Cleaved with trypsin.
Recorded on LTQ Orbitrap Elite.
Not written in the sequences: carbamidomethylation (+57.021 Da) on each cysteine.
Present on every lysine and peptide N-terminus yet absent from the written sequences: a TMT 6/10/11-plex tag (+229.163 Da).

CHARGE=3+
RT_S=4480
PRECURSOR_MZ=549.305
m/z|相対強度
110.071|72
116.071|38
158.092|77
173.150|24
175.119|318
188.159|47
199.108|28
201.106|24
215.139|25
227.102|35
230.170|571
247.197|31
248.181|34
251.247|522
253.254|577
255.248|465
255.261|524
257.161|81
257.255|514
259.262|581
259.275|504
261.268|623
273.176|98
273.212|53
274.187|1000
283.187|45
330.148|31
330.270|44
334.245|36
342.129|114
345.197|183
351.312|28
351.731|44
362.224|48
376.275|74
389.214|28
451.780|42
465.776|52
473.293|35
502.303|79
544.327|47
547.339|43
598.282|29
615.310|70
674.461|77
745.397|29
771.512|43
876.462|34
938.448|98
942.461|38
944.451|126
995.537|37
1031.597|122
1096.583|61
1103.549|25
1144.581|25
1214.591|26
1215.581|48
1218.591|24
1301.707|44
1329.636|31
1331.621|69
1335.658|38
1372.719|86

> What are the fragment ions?
- y1 +R, 175.12
- y2 +V, 274.19
- y3 +D, 389.21
- y5 +PE, 615.31
- y8 +PMT, 944.45
- y9 +K, 1301.71
- b1 +D, 345.20
- b2^2 +K, 351.73
- b4^2 +PM, 465.78
- b5 +T, 1031.60
- b8 +PED, 1372.72
- y1-NH3, 158.09
- y2-NH3, 257.16
- y5-NH3, 598.28
- a2, 674.46
- a3, 771.51
- internal PMT, 330.15
- internal PED, 342.13
- tag ion, 230.17

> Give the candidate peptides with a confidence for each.
DKPMTPEDVR
Reliability: 0.99
Runners-up: nothing close

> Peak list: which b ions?
b1, b2, b4, b5 and b8.

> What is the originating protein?
Peroxisomal multifunctional enzyme type 2 (MGAL_10B024221, A0A8B6HP91), residues 258 to 267.

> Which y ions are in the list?
y1, y2, y3, y5, y8 and y9.